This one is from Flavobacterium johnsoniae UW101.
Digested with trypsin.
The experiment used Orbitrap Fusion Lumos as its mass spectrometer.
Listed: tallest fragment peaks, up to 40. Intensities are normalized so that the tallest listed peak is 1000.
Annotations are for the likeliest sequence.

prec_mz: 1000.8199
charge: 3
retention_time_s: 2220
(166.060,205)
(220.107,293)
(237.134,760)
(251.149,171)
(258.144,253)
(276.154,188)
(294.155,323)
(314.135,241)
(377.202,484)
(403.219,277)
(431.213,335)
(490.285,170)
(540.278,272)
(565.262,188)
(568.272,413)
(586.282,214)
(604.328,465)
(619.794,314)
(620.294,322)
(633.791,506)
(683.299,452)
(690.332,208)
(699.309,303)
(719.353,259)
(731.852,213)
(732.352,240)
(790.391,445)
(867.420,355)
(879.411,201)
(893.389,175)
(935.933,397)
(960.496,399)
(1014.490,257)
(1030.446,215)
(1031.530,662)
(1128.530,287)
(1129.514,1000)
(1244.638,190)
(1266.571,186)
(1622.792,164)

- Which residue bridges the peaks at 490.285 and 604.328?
  A gap of 114.043 fits asparagine (N), residue mass 114.043.

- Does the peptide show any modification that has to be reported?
  Yes. To report: deamidation on N6.

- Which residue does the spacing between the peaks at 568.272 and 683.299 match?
  Gap of 115.027 observed, consistent with residue mass 115.027 for asparagine (N) with deamidation.

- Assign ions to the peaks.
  {"276.154": "y2", "377.202": "y3", "490.285": "y4", "604.328": "y5", "719.353": "y6", "790.391": "y7", "960.496": "y9", "1031.530": "y10", "1244.638": "y12", "237.134": "b2", "294.155": "b3", "431.213": "b4", "568.272": "b5", "683.299": "b6", "867.420": "b8", "1014.490": "b9", "1129.514": "b10", "565.262": "b10^2+", "1266.571": "b11", "633.791": "b11^2+", "690.332": "b12^2+", "935.933": "b16^2+", "258.144": "y2-H2O", "731.852": "b13-H2O^2+", "403.219": "a4", "540.278": "a5", "251.149": "internal-HL", "732.352": "b13-H2O^2+ 13C"}

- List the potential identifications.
  VHGHHN[Deamidated]AIFDHLTFENVAGIADNLTEK - confident, 98%